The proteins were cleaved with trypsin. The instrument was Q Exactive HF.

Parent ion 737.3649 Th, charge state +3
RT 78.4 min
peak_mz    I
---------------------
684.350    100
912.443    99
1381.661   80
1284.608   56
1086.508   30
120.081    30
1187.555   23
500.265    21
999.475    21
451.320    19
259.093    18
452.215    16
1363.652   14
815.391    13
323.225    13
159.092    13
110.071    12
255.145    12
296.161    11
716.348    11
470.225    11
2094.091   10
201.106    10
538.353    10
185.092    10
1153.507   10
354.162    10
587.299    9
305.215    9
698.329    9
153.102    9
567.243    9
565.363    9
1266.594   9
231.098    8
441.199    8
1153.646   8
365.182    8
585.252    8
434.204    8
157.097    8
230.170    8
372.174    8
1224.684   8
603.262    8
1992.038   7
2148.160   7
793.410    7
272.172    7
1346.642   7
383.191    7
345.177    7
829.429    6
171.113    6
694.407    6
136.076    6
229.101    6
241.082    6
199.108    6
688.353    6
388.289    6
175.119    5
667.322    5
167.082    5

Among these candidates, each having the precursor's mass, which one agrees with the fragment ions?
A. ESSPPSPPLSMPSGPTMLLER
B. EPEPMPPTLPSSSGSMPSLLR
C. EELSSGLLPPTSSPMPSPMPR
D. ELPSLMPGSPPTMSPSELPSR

C, i.e. EELSSGLLPPTSSPMPSPMPR.

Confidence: 0.99
Identified fragments:
int. SP-CO: 157.097
int. SP-H2O: 167.082
int. GL: 171.113
y1+: 175.119
int. SP: 185.092
int. PT: 199.108
int. PM-CO: 201.106
int. PM: 229.101
a2+: 231.098
b2-H2O+: 241.082
y2-NH3+: 255.145
b2+: 259.093
y2+: 272.172
int. PPT: 296.161
int. LSSG: 345.177
b3-H2O+: 354.162
b3+: 372.174
int. PPTS: 383.191
b4-H2O+: 441.199
int. PPTSS: 470.225
y4+: 500.265
b6-H2O+: 585.252
y5+: 587.299
b6+: 603.262
y6-NH3+: 667.322
y6+: 684.350
a7+: 688.353
b7-H2O+: 698.329
b7+: 716.348
y7+: 815.391
b8+: 829.429
y8+: 912.443
y9+: 999.475
y10+: 1086.508
y11+: 1187.555
y12-H2O+: 1266.594
y12+: 1284.608
y13-H2O+: 1363.652
y13+: 1381.661